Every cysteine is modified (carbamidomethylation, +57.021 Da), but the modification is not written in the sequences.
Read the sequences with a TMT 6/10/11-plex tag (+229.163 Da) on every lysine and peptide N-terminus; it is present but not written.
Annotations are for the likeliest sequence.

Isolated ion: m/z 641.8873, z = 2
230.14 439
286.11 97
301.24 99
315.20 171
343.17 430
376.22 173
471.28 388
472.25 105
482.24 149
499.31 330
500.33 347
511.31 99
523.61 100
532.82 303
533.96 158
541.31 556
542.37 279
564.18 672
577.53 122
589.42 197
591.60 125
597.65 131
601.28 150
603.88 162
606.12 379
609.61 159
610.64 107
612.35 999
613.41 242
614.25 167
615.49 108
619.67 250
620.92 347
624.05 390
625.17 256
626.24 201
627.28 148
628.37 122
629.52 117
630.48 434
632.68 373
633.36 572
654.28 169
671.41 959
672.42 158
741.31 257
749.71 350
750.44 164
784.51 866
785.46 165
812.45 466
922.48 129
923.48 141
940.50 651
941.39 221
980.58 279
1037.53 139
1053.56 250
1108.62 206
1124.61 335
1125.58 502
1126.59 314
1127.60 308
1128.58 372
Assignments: y5 at 499.31; y6 at 612.35; y7 at 741.31; y8 at 812.45; y9 at 940.50; b1 at 343.17; b2 at 471.28; b3 at 542.37; b4 at 671.41; b5 at 784.51; b7 at 980.58; b8 at 1037.53; b9 at 1108.62; y3-NH3 at 286.11; y5-NH3 at 482.24; y9-H2O at 922.48; y9-NH3 at 923.48; b4-NH3 at 654.28; a1 at 315.20; parent-H2O 2+ at 632.68; b2 M+1 at 472.25; y6 M+1 at 613.41; b4 M+1 at 672.42; b5 M+1 at 785.46; y9 M+1 at 941.39
Ranked matches:
1) LQAELPVGAR: 99%
Elemental formula: C54[13C]4H100N15[15N]O16; Precursor error: -0.6 ppm; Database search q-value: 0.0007; From protein: Adenine nucleotide translocase lysine N-methyltransferase (Antkmt, Q501J2); Residues: 161-170; Order taken from the database: P6-V7

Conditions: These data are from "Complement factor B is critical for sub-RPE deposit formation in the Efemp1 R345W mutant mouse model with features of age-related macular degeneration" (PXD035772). Species of origin: Mus musculus. For digestion, trypsin was used. Instrument and fragmentation method: Orbitrap Fusion Lumos, CID. Low-resolution MS/MS; allow 0.5 m/z on fragment masses.